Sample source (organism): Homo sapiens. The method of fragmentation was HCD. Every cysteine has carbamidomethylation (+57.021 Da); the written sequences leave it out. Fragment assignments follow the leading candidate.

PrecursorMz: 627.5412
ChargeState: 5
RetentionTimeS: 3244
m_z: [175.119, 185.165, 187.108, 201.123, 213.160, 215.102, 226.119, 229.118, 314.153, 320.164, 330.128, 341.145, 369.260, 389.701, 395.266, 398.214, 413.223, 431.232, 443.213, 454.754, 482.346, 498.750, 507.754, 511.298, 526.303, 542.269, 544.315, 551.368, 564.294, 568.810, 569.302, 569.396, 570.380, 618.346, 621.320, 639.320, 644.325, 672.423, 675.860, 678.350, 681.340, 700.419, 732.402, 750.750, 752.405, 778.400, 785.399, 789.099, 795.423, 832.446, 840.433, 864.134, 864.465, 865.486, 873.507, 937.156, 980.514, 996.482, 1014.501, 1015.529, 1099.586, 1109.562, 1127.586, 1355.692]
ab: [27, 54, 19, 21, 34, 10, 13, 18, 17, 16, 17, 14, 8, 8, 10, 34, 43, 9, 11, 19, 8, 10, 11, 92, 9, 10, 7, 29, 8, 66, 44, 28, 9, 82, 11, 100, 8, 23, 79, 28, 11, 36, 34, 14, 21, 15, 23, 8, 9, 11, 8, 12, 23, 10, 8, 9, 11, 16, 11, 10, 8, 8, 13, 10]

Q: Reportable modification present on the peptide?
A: Modifications to report: none.

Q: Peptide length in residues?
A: 27 residues.

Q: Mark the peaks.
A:
175.12	y1 +R
795.42	y6
398.21	y6^2+
454.75	y7^2+ +L
511.30	y8^2+ +I
568.81	y9^2+ +D
618.35	y10^2+ +V
675.86	y11^2+ +D
732.40	y12^2+ +I
526.30	y13^3+ +I
750.75	y19^3+
789.10	y20^3+ +D
864.13	y22^3+ +PQ
213.16	b2 +IV
544.32	b5 +ISM
681.34	y5-NH3
778.40	y6-NH3
389.70	y6-NH3^2+
395.27	b4-H2O
752.41	b7-NH3
1014.50	b9-NH3
185.17	a2
187.11	int VS
201.12	int IS
215.10	int DV
226.12	int PQ
229.12	int ID
330.13	int DVD
341.15	int PQD
431.23	int VISM
443.21	int IDVD
864.47	y22^3+ 13C

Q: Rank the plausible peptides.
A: IVISMPQDFRPVSSIIDVDILPETHRR
Confidence: 0.99
Alternative assignments: none

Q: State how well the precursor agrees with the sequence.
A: Error in ppm: -1.8 (calculated m/z 627.5424).

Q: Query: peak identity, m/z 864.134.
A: The peak at m/z 864.134 is assigned to y22^3+, which represents the last 22 residues (PQDFRPVSSIIDVDILPETHRR), charge 3+.

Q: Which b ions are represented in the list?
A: b2 and b5.

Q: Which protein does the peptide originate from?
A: Partitioning defective 6 homolog beta (PARD6B, Q9BYG5), residues 131 to 157.